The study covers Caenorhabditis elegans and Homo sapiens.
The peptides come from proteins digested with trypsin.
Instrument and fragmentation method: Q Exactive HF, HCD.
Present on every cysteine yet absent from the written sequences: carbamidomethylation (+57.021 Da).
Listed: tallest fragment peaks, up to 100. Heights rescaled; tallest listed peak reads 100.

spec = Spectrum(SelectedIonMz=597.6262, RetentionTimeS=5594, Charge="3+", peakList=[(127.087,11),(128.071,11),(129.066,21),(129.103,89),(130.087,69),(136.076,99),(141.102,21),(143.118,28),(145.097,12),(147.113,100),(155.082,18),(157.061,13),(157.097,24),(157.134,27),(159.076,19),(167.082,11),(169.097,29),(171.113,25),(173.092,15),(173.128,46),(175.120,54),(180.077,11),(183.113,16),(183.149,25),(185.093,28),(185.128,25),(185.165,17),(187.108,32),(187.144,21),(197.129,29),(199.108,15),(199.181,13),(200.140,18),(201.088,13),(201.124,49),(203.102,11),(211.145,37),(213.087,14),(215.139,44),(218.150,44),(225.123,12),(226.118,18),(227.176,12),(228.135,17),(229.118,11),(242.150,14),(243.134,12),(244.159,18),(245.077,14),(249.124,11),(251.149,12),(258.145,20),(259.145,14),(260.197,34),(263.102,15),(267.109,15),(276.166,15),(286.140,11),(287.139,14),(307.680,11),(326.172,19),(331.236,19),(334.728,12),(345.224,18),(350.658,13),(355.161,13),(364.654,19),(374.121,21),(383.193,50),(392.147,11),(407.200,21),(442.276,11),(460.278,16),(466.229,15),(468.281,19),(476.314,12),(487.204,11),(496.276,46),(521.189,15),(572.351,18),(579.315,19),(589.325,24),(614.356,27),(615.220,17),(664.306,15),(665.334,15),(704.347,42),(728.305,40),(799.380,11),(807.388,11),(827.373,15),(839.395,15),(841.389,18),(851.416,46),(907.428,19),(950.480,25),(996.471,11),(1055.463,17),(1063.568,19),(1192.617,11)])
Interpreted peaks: 147.113: y1 +K, 218.150: y2 +A, 331.236: y3 +L, 460.278: y4 +E, 589.325: y5 +E, 704.347: y6 +D, 851.416: y7 +F, 950.480: y8 +V, 1063.568: y9 +L, 1192.617: y10 +E, 665.334: y11(2+) +H, 839.395: y14(2+) +SNM[Oxidation], 201.124: b2 +IS, 728.305: b6, 364.654: b6(2+), 841.389: b7 +L, 129.103: y1-18, 130.087: y1-17, 200.140: y2-18, 183.113: b2-18, 664.306: b6-64, 173.128: a2, 374.121: DEE internal, 392.147: FDE internal, 487.204: DEEL internal, 521.189: FDEE internal
Best hit: ISNM[Oxidation]HELVFDEELAK
Conf.: 0.99
Monoisotopic mass: 1789.8557 Da | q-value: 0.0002 | Protein's organism: Caenorhabditis elegans | Residues whose order the peaks leave open: N3-M4